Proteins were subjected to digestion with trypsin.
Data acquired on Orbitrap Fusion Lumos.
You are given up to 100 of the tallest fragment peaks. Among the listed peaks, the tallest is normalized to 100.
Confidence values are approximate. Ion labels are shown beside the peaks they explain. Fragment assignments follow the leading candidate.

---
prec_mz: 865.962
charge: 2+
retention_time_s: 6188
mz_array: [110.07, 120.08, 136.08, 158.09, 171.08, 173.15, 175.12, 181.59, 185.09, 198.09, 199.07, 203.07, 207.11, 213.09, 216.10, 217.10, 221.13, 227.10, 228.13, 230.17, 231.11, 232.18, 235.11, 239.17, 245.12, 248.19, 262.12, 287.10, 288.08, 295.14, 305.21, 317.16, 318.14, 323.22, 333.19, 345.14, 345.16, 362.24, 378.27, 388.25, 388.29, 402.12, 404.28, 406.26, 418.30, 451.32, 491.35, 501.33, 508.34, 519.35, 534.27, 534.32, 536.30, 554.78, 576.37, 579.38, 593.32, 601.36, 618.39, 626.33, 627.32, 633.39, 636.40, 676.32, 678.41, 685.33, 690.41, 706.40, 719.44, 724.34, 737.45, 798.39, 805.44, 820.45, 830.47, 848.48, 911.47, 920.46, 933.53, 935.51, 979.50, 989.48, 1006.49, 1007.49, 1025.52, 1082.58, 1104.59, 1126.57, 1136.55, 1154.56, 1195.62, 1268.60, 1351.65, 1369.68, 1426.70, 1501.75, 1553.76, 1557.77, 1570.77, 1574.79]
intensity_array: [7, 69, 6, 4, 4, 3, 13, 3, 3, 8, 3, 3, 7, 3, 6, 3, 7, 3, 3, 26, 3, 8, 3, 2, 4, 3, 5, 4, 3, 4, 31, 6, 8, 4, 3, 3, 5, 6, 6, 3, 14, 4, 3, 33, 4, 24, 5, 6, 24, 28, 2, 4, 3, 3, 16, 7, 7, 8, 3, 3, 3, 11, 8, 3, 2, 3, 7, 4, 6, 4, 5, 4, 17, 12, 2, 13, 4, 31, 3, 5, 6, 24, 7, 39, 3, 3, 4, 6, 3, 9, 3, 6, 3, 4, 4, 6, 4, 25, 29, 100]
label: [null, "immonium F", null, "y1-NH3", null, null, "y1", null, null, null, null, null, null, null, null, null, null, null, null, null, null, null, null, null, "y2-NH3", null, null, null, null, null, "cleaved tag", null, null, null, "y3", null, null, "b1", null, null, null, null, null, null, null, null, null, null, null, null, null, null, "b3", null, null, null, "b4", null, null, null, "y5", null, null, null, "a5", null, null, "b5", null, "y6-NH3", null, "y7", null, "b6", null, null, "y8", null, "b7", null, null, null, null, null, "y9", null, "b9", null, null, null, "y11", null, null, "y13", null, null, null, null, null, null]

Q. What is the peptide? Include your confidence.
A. (+304.21)-GSSGLNLGNFFASR 99%